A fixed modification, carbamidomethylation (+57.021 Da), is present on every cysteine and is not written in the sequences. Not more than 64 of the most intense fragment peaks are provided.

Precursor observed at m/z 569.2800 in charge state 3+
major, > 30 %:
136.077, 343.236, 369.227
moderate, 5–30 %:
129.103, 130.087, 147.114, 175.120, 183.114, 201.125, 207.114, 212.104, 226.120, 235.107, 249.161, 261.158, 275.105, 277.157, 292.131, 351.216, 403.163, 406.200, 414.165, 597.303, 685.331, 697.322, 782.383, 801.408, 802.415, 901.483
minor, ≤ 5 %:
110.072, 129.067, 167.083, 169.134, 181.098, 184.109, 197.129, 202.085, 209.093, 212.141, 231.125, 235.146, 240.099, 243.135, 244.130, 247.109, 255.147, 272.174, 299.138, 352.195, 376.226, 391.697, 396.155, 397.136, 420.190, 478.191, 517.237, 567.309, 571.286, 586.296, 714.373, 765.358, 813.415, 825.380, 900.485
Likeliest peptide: YLEYQQVPNSDPPR [confident]
Molecular formula: C76H112N20O25; Mass error: +4.3 ppm; Bonds covered: 10 of 13; Precursor neutral mass: 1704.818 Da; Order not shown by the fragments: Y1-L2, Y4-Q5, S10-D11
Explained peaks: [(136.077, "imm Y"), (169.134, "int(VP-CO)"), (175.120, "y1"), (184.109, "int(PN-CO)"), (197.129, "int(VP)"), (202.085, "int(NS)"), (212.104, "int(PN)"), (243.135, "int(LE)"), (249.161, "a2"), (255.147, "y2-NH3"), (272.174, "y2"), (277.157, "b2"), (292.131, "int(YQ)"), (299.138, "int(PNS)"), (351.216, "y3-H2O"), (369.227, "y3"), (391.697, "y7 2+"), (406.200, "b3"), (414.165, "int(PNSD)"), (420.190, "int(YQQ)"), (571.286, "y5"), (685.331, "y6"), (697.322, "b5"), (765.358, "y7-NH3"), (782.383, "y7"), (825.380, "b6")]

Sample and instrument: organism=Homo sapiens. Enzyme: trypsin. MS2 fragmentation method: HCD.